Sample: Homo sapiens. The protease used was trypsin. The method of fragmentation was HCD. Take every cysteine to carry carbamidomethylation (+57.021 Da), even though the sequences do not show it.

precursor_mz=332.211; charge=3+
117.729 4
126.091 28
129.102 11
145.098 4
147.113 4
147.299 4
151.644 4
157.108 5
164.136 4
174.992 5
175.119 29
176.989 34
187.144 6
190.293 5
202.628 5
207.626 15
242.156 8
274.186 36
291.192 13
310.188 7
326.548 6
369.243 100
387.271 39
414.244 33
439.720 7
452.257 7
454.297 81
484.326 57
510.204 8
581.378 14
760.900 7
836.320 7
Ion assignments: 175.119: y1, 274.186: y2, 387.271: y3, 484.326: y4, 581.378: y5, 291.192: y5^2, 369.243: y6^2, 414.244: b3, 207.626: b3^2, 157.108: y1-H2O
Likeliest peptide: (+42.01)-SKRPPLVR
Estimated probability: 99%
Also possible: nothing close
Modifications: acetylation on the N-terminus | Theoretical neutral mass: 993.6083 Da | Bond coverage: 6 of 7 | Source protein: RELT-like protein 2 (RELL2, Q8NC24) | Measured neutral mass: 993.611 Da